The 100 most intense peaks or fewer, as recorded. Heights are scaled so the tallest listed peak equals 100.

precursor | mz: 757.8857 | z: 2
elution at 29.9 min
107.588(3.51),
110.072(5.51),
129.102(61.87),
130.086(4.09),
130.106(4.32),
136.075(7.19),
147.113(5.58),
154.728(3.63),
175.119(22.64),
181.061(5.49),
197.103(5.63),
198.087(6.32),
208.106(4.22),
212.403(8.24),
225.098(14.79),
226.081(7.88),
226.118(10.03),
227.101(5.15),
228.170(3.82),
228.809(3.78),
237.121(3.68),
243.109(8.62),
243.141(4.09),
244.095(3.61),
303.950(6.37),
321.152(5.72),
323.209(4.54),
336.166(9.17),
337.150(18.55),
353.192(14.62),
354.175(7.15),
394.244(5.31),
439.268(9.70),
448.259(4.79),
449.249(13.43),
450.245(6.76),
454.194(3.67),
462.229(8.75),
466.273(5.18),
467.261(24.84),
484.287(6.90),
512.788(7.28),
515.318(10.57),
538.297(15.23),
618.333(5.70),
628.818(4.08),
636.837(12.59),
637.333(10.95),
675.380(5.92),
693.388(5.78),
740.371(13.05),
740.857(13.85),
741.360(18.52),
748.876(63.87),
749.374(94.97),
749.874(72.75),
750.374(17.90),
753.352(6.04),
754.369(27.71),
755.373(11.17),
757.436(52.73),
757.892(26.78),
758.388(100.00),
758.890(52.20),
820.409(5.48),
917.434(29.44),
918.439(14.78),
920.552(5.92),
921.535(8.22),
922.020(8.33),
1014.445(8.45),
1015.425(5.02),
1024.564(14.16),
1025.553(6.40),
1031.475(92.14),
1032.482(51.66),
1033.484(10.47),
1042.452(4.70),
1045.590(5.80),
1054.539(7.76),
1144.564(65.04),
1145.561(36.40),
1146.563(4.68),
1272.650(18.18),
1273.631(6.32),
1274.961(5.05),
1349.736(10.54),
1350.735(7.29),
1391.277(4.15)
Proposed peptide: QNKINYSESLYR
Certainty: confident, 99%
Mods: none | Monoisotopic mass: 1513.7525 Da | Error: +2.9 ppm | Share of listed intensity explained: 54% | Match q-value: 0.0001 | Protein: Nebulin (Neb, A0A571BF58) | Taxon: Mus musculus | Measured neutral mass: 1513.757 Da | Residues the ladder does not order: Q1-N2, S7-E8, S9-Y11
Marked peaks: 749.374 is precursor-NH3++, 1031.475 is y8, 749.874 is precursor-NH3++ isotope, 1144.564 is y9, 748.876 is precursor-H2O++, 1032.482 is y8 isotope, 1145.561 is y9 isotope, 917.434 is y7, 754.369 is y6, 467.261 is b4-NH3, 175.119 is y1, 1272.650 is y10, 750.374 is precursor-NH3++ 2nd isotope, 538.297 is y4, 225.098 is b2-H2O, 918.439 is y7 isotope, 353.192 is b3-H2O, 636.837 is y10++, 755.373 is y6 isotope, 637.333 is y10++ isotope, 1033.484 is y8 2nd isotope, 243.109 is b2, 1014.445 is y8-NH3, 226.081 is b2-NH3, 136.075 is imm Y, 354.175 is b3-NH3, 484.287 is b4, 321.152 is y2-NH3, 466.273 is b4-H2O, 1146.563 is y9 2nd isotope

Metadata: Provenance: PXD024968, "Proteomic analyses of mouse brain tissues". Taxon: Mus musculus. Protease used: trypsin. Acquisition: HCD on Q Exactive HF.